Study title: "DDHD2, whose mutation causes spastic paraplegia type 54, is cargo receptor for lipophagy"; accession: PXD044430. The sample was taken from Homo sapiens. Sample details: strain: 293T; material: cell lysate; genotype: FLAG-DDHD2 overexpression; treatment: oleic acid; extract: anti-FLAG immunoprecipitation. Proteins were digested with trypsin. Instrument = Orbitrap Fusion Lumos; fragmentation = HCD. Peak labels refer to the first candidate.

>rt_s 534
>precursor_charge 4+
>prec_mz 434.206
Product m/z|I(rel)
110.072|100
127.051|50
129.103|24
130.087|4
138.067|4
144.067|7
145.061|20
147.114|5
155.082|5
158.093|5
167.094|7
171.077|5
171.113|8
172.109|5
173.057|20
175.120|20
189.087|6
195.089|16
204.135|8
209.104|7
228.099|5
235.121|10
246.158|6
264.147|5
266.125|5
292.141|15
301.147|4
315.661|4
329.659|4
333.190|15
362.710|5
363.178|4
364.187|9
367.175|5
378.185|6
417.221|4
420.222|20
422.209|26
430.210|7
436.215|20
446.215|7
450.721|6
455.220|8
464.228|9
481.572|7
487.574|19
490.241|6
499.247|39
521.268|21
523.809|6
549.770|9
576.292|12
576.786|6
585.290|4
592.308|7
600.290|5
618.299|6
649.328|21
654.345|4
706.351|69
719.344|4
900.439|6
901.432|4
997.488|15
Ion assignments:
* 175.120 = y1
* 246.158 = y2
* 333.190 = y3
* 420.222 = y4
* 521.268 = y5
* 592.308 = y6
* 649.328 = y7
* 706.351 = y8
* 422.209 = y9++
* 900.439 = y10
* 450.721 = y10++
* 997.488 = y11
* 499.247 = y11++
* 549.770 = y12++
* 585.290 = y13++
* 436.215 = y14+++
* 455.220 = y15+++
* 487.574 = y16+++
* 173.057 = b2
* 158.093 = y1-NH3
* 490.241 = y11-H2O++
* 145.061 = a2
* 155.082 = internal PG
* 167.094 = internal GH-CO
* 171.077 = internal TS-H2O
* 189.087 = internal TS
* 195.089 = internal GH
* 209.104 = internal HA
* 266.125 = internal GHA
* 292.141 = internal PGH
* 363.178 = internal PGHA
* 367.175 = internal GHAT
* 464.228 = internal PGHAT
* 110.072 = imm H
ID: GDTPGHATPGHGGATSSAR (prob. 0.99)
Modified residues: none
Molecular formula: C69H108N26O27
Theoretical neutral mass: 1732.7877 Da
Intensity explained: 70%
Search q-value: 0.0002
Organism: Homo sapiens
Residues whose order the peaks leave open: G1-D2